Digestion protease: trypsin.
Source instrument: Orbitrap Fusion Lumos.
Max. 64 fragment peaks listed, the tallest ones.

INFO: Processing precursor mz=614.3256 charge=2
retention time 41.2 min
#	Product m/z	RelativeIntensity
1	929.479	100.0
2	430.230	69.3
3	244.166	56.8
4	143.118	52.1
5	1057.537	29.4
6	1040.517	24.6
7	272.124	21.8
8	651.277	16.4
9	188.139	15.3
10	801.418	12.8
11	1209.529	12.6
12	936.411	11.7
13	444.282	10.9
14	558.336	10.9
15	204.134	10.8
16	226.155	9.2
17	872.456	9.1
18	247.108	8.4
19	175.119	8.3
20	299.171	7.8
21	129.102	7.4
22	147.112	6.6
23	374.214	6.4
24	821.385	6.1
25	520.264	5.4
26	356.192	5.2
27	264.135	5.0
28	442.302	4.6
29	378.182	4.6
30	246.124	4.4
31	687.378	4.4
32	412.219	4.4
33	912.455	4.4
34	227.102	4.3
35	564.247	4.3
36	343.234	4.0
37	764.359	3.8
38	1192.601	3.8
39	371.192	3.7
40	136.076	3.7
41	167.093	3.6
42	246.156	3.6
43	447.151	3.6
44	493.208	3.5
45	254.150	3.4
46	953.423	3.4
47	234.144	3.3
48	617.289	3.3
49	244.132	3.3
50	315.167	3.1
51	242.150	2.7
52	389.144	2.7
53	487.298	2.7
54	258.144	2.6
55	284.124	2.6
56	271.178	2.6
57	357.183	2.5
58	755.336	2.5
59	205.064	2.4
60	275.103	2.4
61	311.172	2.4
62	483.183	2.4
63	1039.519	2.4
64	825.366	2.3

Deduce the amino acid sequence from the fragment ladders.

Precursor (2+) at m/z 614.3256: neutral mass 1226.637 Da.

The y series goes from the C-terminus, and its starting value is water plus a proton (19.018):
y1 175.119: +156.101 = R
y3 374.214: +199.095 = a mass that would fit A + Q
y4 487.298: +113.084 = L/I
y5 558.336: +71.038 = A
y6 687.378: +129.042 = E
y7 801.418: +114.040 = N
y8 872.456: +71.038 = A
y9 929.479: +57.023 = G
y10 1057.537: +128.058 = Q
What is left from the last y ion to MH+: 170.11 = L/I with the terminal +57.02

b ions, from the N-terminus, starting at a proton (1.007):
b 299.171: +298.164 = a gap that this step does not resolve
b 356.192: +57.021 = G

Reading, N- to C-terminus: (cam)-LQGANEAL[gap 199.095]R (unresolved stretches are given as masses). Leu and Ile weigh the same, so both are written L.

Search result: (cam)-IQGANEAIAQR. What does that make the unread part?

Gap 199.095 -> AQ (199.096)
Its calculated mass is 1226.637 Da, and the precursor gives 1226.637.

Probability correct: 90%
Annotation: 175.12 (y1); 374.21 (y3); 487.30 (y4); 558.34 (y5); 687.38 (y6); 801.42 (y7); 872.46 (y8); 929.48 (y9); 1057.54 (y10); 299.17 (b2); 356.19 (b3); 912.46 (y9-NH3); 1039.52 (y10-H2O); 1040.52 (y10-NH3); 520.26 (y10-H2O^2); 143.12 (a1); 271.18 (a2)